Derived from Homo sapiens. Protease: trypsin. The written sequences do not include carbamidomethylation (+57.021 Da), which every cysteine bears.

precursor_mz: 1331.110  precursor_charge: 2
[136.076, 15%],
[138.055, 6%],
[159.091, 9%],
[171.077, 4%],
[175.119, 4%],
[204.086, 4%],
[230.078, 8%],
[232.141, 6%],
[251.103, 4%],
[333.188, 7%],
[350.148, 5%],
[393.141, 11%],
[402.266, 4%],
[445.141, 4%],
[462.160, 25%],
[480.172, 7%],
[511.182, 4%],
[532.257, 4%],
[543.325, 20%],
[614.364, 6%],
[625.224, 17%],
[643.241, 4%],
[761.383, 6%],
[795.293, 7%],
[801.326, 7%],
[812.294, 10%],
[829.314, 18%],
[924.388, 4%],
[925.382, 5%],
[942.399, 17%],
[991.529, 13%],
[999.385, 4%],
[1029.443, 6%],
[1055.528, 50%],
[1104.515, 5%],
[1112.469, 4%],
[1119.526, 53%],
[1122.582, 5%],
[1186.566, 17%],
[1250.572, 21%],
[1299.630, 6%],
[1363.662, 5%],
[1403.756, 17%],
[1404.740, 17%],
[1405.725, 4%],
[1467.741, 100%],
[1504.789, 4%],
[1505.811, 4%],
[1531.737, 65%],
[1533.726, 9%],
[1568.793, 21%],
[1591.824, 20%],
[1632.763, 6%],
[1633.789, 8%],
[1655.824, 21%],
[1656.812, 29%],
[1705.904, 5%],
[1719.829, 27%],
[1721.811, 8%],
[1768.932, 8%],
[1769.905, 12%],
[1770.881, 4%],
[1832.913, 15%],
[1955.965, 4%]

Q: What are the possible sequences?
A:
  NDYSYWLSTPALMPM(ox)NM(ox)APITGR (firm)

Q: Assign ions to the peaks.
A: 175.12 is y1 | 232.14 is y2 | 333.19 is y3 | 543.33 is y5 | 614.36 is y6 | 1119.53 is y10 | 1250.57 is y11 | 1363.66 is y12 | 1531.74 is y14 | 1719.83 is y16 | 1832.91 is y17 | 230.08 is b2 | 393.14 is b3 | 480.17 is b4 | 643.24 is b5 | 829.31 is b6 | 942.40 is b7 | 1029.44 is b8 | 1055.53 is y10-CH4SO | 1186.57 is y11-CH4SO | 1467.74 is y14-CH4SO | 1568.79 is y15-CH4SO | 1655.82 is y16-CH4SO | 462.16 is b4-H2O | 625.22 is b5-H2O | 812.29 is b6-NH3 | 924.39 is b7-H2O | 925.38 is b7-NH3 | 1112.47 is b9-H2O | 801.33 is a6 | 251.10 is int. YS | 350.15 is int. YW | 136.08 is imm(Y) | 159.09 is imm(W)

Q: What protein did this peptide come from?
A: Collagen alpha-3(IV) chain (COL4A3, Q01955), residues 1517 to 1539.

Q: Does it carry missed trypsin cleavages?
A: No missed cleavages.

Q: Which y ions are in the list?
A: y1, y2, y3, y5, y6, y10, y11, y12, y14, y16 and y17.